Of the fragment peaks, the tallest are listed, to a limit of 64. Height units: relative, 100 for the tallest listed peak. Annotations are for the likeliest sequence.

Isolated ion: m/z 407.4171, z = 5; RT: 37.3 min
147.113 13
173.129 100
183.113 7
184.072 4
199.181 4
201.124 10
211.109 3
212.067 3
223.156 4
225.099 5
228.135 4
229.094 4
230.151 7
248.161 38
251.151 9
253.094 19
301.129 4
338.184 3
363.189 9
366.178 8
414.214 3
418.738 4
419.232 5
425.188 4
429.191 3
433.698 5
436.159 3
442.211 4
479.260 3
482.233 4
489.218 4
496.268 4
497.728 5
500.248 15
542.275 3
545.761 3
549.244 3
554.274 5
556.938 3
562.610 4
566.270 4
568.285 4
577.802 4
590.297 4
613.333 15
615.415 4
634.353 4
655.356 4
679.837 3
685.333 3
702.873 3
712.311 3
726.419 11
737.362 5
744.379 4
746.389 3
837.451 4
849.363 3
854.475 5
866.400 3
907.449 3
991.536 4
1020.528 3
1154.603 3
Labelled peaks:
y1 +K	147.113
y2 +T	248.161
y3 +D	363.189
y4 +H	500.248
y5 +L	613.333
y6 +I	726.419
y7 +Q	854.475
y8 +H	991.536
y8^2	496.268
y9 +Y	1154.603
y9^2	577.802
y11^2 +HL	702.873
y12^2 +S	746.389
b2 +SL	201.124
b10^2	590.297
y2-H2O	230.151
y4-H2O	482.233
y7-NH3	837.451
y7-H2O^2	418.738
y7-NH3^2	419.232
b2-H2O	183.113
a2	173.129
int HL-CO	223.156
int SH	225.099
int LN	228.135
int NN	229.094
int HL	251.151
int HD	253.094
int YH	301.129
int SHL	338.184
int LHD	366.178
int HLY	414.214
int YHQ	429.191
int ILHD	479.260
int LYHQ	542.275
Ranking:
1. SLLNNSHLYHQILHDTK 99%
Modifications: none; Chemical formula: C90H141N27O27; Calculated mass: 2032.0490 Da; Matched intensity: 76%; Backbone bonds with an ion: 12 of 16; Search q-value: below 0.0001; Source protein: Dihydrolipoyl dehydrogenase (FUG_LOCUS350151, A0A4V6J6T5); Protein positions: 99-115; Organism: Gibberella zeae; Neutral mass: 2032.049 Da

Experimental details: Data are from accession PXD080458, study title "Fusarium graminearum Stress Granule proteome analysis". Species of origin: Fusarium graminearum. Experimental condition: extract: stress granule-enriched fraction. Digestion: trypsin. MS/MS acquired on Q Exactive.